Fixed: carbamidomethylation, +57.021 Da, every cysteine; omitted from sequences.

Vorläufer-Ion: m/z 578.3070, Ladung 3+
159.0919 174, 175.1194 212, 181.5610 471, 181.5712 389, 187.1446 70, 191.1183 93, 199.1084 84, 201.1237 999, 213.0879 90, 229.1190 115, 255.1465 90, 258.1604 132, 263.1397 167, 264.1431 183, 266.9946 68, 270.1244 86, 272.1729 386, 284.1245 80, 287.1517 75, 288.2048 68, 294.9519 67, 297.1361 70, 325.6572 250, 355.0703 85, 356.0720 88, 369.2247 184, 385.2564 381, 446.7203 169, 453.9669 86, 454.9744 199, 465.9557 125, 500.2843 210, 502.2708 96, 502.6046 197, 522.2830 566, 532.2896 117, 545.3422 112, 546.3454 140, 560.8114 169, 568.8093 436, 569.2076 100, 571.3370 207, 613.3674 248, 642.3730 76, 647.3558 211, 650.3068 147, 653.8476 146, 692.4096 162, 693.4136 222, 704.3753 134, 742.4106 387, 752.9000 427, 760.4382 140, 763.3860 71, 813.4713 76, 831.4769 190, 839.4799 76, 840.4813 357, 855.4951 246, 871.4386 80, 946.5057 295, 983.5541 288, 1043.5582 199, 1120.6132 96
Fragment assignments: 175.1194 y1, 272.1729 y2, 385.2564 y3, 500.2843 y4, 613.3674 y5, 742.4106 y6, 855.4951 y7, 983.5541 y8, 1120.6132 y9, 560.8114 y9++, 653.8476 y10++, 704.3753 y11++, 752.9000 y12++, 502.2708 y12+++, 229.1190 b2, 255.1465 y2-NH3, 201.1237 a2, 650.3068 internal PTWHQ, 763.3860 internal PTWHQI, 159.0919 immonium W
First choice: DIPTWHQIEIDIPR (confidence 0.99)
Formula: C79H121N21O23
Share of listed intensity explained: 41%
Cleavages seen: 12 of 13
Protein: GTPase-activating protein GYP1 (GYP1, Q08484)
Protein positions: 330-343
Taxon: Saccharomyces cerevisiae
Stretches of unproven order: D1-I2

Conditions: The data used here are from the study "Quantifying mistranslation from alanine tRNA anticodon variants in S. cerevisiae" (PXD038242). Source species: Saccharomyces cerevisiae. Recorded for this sample: material: cells; medium: medium lacking leucine and uracil. The digesting enzyme was trypsin. Instrument: Orbitrap Eclipse, HCD.